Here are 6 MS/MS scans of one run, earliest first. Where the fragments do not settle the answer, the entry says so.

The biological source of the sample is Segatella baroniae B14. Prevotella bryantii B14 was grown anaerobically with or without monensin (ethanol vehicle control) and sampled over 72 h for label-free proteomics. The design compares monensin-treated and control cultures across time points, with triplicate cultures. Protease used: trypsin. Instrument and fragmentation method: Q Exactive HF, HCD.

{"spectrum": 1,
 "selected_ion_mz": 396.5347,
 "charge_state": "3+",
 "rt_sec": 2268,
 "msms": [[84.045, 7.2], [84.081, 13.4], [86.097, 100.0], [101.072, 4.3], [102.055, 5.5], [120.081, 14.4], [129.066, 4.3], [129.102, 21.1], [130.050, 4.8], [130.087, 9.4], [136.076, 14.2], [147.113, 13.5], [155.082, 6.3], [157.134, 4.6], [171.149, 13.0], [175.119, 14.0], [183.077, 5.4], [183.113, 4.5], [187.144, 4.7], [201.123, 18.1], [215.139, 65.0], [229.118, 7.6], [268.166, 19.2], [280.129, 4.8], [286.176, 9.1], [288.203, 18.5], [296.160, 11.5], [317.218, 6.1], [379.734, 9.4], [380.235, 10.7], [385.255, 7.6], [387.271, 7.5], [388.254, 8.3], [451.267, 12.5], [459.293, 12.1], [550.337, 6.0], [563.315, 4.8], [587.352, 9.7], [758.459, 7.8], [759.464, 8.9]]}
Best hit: VDEEGAGAAAGLK
Match confidence: 0.90
Bonds covered: 5 of 12 | From protein: Probable periplasmic serine endoprotease DegP-like (htrA, D8DWJ3) | Organism: Segatella baroniae
Marked peaks:
86.097 → imm L/I
129.102 → y1-H2O
147.113 → y1
84.081 → imm K-NH3
459.293 → y5
587.352 → y7
130.087 → y1-NH3
388.254 → y4
84.045 → imm E-H2O
317.218 → y3
102.055 → imm E

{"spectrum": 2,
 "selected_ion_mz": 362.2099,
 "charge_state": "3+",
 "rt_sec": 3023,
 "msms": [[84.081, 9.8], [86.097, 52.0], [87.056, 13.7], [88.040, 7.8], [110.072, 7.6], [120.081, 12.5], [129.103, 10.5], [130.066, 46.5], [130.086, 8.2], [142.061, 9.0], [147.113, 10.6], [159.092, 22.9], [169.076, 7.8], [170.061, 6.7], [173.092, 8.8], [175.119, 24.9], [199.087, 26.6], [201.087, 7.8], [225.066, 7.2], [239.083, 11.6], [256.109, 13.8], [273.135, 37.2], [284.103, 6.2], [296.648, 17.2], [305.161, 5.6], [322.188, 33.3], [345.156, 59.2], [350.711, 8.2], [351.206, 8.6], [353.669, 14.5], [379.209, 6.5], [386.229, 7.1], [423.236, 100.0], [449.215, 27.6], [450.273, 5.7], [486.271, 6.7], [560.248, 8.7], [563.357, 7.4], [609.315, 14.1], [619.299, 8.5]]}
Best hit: IAEAHLVGFK
Match confidence: 0.99
Bonds covered: 7 of 9 | From protein: Cupin domain protein (PBR_2185, D8DWV7) | Organism: Segatella baroniae
Marked peaks:
86.097 → imm L/I
120.081 → imm F
147.113 → y1
129.103 → y1-H2O
84.081 → imm K-NH3
351.206 → y3
130.086 → y1-NH3
350.711 → y6^2
110.072 → imm H
563.357 → y5
386.229 → y7^2
486.271 → y9^2
450.273 → y4

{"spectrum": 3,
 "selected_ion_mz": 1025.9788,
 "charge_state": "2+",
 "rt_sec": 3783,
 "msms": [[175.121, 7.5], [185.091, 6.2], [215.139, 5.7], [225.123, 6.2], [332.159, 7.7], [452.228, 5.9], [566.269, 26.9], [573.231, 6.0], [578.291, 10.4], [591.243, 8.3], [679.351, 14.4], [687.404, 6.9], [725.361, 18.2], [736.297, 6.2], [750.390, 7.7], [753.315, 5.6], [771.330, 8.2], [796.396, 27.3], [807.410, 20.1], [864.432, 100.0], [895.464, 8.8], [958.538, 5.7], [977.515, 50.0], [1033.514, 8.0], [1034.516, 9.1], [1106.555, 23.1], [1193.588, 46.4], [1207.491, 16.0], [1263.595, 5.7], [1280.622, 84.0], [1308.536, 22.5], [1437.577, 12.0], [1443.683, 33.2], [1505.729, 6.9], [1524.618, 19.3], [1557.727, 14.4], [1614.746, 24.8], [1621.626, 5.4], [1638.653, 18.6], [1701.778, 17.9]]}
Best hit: TTFSGNYSSEIGGAINNYR
Match confidence: 0.99
Bonds covered: 15 of 18 | From protein: Asn/thr-rich family protein (PBR_0401, D8DUC8) | Organism: Segatella baroniae
Marked peaks:
864.432 → y8
1280.622 → y12
977.515 → y9
1193.588 → y11
1443.683 → y13
566.269 → y4
1614.746 → y15
1106.555 → y10
807.410 → y7
1701.778 → y16
1557.727 → y14
679.351 → y5
591.243 → b6-NH3
771.330 → b7
750.390 → y6
332.159 → b3-H2O
175.121 → y1
185.091 → b2-H2O
452.228 → y3
1263.595 → y12-NH3
753.315 → b7-H2O

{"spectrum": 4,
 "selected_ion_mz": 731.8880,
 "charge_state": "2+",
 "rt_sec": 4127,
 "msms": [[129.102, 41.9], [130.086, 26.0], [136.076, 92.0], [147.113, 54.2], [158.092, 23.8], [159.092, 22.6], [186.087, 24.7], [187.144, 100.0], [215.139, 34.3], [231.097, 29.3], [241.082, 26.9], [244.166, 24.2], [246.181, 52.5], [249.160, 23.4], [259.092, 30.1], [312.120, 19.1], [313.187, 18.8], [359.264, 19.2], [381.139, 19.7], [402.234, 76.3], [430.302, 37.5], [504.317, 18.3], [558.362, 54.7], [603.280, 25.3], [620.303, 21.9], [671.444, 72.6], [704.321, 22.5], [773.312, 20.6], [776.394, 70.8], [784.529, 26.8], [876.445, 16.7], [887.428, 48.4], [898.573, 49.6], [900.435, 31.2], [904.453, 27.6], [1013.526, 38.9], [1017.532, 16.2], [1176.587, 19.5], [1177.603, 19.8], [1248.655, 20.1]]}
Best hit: EEASM[Oxidation]NLIQAIVK via the M+1 peak
Match confidence: 0.90
Bonds covered: 9 of 12
Marked peaks:
671.444 → y6
558.362 → y5
147.113 → y1
246.181 → y2
898.573 → y8
129.102 → y1-H2O
430.302 → y4
259.092 → b2
231.097 → a2
241.082 → b2-H2O
784.529 → y7
130.086 → y1-NH3
773.312 → b7-H2O
359.264 → y3
312.120 → b3-H2O
313.187 → int. IQA

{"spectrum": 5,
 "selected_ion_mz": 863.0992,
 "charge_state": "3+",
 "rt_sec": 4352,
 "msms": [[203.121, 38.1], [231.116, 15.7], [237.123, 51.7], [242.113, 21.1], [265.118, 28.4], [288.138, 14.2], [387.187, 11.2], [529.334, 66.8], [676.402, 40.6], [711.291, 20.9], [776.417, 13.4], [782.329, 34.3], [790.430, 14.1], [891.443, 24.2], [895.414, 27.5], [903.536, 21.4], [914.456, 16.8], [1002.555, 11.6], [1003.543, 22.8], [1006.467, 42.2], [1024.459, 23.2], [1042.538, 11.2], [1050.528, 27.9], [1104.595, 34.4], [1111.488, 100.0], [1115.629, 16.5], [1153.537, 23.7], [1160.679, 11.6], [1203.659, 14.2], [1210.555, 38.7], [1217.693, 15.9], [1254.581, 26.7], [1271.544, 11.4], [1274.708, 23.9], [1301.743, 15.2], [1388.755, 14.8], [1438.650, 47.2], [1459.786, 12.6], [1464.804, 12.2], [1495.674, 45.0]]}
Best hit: GHVPQYQMGSEGLVTNVENTVLSK
Match confidence: 0.60
Marked peaks:
529.334 → y5-H2O
1104.595 → y10
1003.543 → y9
1203.659 → y11
790.430 → y7
1271.544 → b12

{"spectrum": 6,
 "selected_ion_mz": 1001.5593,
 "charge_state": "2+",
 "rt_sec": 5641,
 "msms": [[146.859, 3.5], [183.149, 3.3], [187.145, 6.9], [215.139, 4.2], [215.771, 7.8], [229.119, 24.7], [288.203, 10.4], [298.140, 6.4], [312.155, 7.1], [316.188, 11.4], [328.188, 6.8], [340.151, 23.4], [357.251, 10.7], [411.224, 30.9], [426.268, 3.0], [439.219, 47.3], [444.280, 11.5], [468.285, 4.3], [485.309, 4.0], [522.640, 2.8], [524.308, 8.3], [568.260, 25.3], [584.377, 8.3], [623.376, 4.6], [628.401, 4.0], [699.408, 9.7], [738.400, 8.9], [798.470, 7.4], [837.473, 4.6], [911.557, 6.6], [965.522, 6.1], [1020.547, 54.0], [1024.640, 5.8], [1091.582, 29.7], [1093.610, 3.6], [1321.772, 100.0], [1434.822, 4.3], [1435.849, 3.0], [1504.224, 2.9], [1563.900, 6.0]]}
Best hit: [Gln->pyro-Glu]-QEVVEIPAELLVDVQPLK
Match confidence: 0.99
Bonds covered: 11 of 17 | From protein: Uncharacterized protein (PBR_1068, D8DUP8) | Organism: Segatella baroniae
Marked peaks:
1321.772 → y12
439.219 → b4
411.224 → a4
568.260 → b5
229.119 → int. EV
340.151 → b3
357.251 → y3
699.408 → y6
584.377 → y5
524.308 → int. PAELL
798.470 → y7
312.155 → a3
328.188 → int. EVV
911.557 → y8
298.140 → int. PAE
1563.900 → y14
1024.640 → y9
623.376 → int. PAELLV
468.285 → y4-NH3
485.309 → y4